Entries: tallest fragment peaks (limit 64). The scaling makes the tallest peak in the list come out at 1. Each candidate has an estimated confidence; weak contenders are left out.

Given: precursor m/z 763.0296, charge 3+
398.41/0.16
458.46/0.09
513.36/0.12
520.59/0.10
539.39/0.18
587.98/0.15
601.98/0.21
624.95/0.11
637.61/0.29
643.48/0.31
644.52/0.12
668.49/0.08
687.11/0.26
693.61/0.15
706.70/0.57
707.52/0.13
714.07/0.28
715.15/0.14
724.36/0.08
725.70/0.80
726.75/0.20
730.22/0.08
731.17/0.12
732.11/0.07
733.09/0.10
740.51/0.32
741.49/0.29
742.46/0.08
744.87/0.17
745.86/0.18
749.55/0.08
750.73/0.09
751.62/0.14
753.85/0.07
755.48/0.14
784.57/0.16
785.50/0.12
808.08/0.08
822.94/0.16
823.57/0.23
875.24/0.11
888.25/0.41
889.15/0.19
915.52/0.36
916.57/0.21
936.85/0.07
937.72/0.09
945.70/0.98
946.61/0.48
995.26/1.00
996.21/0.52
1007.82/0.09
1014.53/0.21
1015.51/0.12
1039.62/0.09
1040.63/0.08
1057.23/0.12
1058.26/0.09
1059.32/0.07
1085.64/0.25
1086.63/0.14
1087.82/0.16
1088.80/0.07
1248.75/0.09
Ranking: {"IGKVDC(cam)TQHYAVC(cam)SEHQVR": "confident"}
Chemical formula: C95H151N31O31S2; Precursor mass error: +1.6 ppm; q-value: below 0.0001; Source protein: protein disulfide-isomerase (Txndc5, A0ABK0M279); Protein's organism: Rattus norvegicus; Measured neutral mass: 2286.067 Da
Matched peaks: 398.41 [b4]; 458.46 [y7(2+) or b12(3+)]; 513.36 [b5]; 520.59 [b9(2+)]; 539.39 [y4]; 601.98 [b10(2+)]; 624.95 [y10(2+)]; 637.61 [b11(2+)]; 668.49 [y5]; 687.11 [b12(2+)]; 693.61 [y11(2+)]; 706.70 [y17(3+)]; 725.70 [y18(3+)]; 755.48 [y6]; 808.08 [y13(2+)]; 875.24 [b15(2+)]; 888.25 [y14(2+)]; 915.52 [y7]; 916.57 [y7 13C]; 945.70 [y15(2+)]; 995.26 [y16(2+)]; 1007.82 [b17(2+)]; 1014.53 [y8]; 1015.51 [y8 13C]; 1039.62 [b9]; 1057.23 [b18(2+)]; 1085.64 [y9]; 1086.63 [y9 13C]; 1087.82 [y18(2+)]; 1248.75 [y10]

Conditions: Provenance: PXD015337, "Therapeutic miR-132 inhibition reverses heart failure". Derived from Rattus norvegicus. The sample: material: neonatal rat cardiomyocytes, membrane protein fraction. Enzyme: trypsin. Data were collected on Orbitrap Fusion Lumos. Fragment tolerance: 0.5 m/z.